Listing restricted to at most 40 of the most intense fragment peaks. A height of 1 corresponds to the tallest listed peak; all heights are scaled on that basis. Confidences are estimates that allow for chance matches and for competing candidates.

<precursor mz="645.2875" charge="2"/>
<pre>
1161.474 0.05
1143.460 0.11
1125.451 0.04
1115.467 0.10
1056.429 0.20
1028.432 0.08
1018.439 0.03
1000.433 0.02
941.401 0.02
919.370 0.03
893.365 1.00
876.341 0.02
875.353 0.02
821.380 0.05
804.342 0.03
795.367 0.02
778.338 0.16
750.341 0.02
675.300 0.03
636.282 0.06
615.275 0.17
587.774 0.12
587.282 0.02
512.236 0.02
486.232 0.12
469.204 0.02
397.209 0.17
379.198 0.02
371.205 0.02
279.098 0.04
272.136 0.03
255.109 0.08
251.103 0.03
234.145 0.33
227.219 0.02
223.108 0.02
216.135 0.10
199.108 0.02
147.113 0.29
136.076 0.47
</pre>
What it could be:
1. DRVDEYDYSK (confidence 99%)
Modified residues: none; Error: +2.5 ppm; Backbone bonds with an ion: 9 of 9; Source protein: Succinate dehydrogenase [ubiquinone] flavoprotein subunit, mitochondrial (sdha, Q7ZVF3); Precursor neutral mass: 1288.560 Da; Order taken from the database: none
Fragment matches:
m/z 893.37: b7
m/z 136.08: Imm-Y
m/z 234.15: y2
m/z 147.11: y1
m/z 1056.43: b8
m/z 397.21: y3
m/z 615.28: b5
m/z 778.34: b6
m/z 587.77: y9 2+
m/z 486.23: b4
m/z 1143.46: b9
m/z 216.14: y2-H2O
m/z 1115.47: a9
m/z 255.11: b2-NH3
m/z 1028.43: a8
m/z 636.28: p-H2O 2+
m/z 1125.45: b9-H2O
m/z 279.10: int YD
m/z 1018.44: y8
m/z 919.37: y7
m/z 272.14: b2
m/z 251.10: int YS
m/z 675.30: y5
m/z 804.34: y6
m/z 750.34: a6
m/z 512.24: y4
m/z 876.34: b7-NH3
m/z 379.20: y3-H2O
m/z 469.20: b4-NH3
m/z 587.28: a5
m/z 223.11: int YS-CO
m/z 875.35: b7-H2O
m/z 371.21: b3
m/z 1000.43: y8-H2O

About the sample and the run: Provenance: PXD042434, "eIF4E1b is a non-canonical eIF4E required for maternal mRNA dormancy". This sample is of Danio rerio origin. Anti-GFP agarose immunoprecipitation from oocyte or embryo lysates, on-bead tryptic digestion; nanoLC (PepMap C18, 120 min gradient) on Orbitrap Exploris 480 or Orbitrap Eclipse with FAIMS, data-dependent acquisition. Digestion protease: trypsin. The technique used to fragment the peptides was HCD.